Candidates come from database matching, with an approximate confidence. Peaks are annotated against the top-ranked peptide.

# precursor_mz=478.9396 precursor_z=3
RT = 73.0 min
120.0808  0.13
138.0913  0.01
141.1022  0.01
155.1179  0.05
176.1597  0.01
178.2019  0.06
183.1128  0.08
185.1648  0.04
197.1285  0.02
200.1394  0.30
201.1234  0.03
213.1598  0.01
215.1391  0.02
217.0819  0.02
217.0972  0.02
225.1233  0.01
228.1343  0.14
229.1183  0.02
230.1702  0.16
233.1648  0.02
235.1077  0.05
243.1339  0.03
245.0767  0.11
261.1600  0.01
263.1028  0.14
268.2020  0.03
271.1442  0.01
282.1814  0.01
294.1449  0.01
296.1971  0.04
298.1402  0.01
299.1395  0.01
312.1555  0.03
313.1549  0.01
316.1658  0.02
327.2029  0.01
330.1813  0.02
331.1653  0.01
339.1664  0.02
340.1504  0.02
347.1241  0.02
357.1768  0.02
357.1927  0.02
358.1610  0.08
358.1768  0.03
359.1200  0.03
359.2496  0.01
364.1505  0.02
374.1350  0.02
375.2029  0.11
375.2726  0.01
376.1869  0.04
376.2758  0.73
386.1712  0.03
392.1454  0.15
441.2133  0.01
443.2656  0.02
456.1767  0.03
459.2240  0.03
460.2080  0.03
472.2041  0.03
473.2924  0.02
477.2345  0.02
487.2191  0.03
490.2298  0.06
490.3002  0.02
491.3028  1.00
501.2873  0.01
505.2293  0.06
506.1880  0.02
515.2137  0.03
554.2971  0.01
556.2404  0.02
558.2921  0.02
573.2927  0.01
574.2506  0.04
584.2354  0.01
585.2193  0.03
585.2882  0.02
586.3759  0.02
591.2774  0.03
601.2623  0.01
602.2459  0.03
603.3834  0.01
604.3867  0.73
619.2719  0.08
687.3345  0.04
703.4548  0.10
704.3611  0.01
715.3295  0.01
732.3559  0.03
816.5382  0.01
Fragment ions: 376.2758 = y1; 491.3028 = y2; 604.3867 = y3; 703.4548 = y4; 816.5382 = y5; 473.2924 = y6++; 228.1343 = b2; 375.2029 = b3; 490.2298 = b4; 619.2719 = b5; 732.3559 = b6; 359.2496 = y1-NH3; 586.3759 = y3-H2O; 357.1927 = b3-H2O; 358.1768 = b3-NH3; 601.2623 = b5-H2O; 602.2459 = b5-NH3; 715.3295 = b6-NH3; 200.1394 = a2; 591.2774 = a5; 704.3611 = a6; 185.1648 = internal LV-CO; 201.1234 = internal LD-CO; 213.1598 = internal LV; 215.1391 = internal EL-CO; 217.0819 = internal DE-CO; 225.1233 = internal EL-H2O; 229.1183 = internal LD; 233.1648 = internal LF-CO; 235.1077 = internal FD-CO; 243.1339 = internal EL; 245.0767 = internal DE; 261.1600 = internal LF; 263.1028 = internal FD; 340.1504 = internal DEL-H2O; 358.1610 = internal DEL; 374.1350 = internal FDE-H2O; 376.1869 = internal LFD; 392.1454 = internal FDE; 505.2293 = internal LFDE; 120.0808 = immonium F; 230.1702 = whole tag
Rank 1: NLFDELVLDK(tmt) (99%)
PTMs: a TMT 6/10/11-plex tag on K10 | Calculated monoisotopic mass: 1433.7969 Da | Matched intensity: 80% | Bonds covered: 8 of 9 | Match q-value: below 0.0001 | Protein match: Murinoglobulin-1 (Mug1, P28665) | Residues: 72-81 | Species: Mus musculus | Neutral mass: 1433.797 Da | Stretches of unproven order: N1-L2

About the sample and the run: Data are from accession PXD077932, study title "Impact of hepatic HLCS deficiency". The material is from Mus musculus. Sample conditions: run type: fraction series; material: liver; genotype: Hlcs floxed; time: 24 h fasted; tmt mix: eGFP-injected control and iCre-injected Hlcs liver knockout; fraction: 13. Digest: trypsin. Measured on Orbitrap Fusion Lumos (HCD).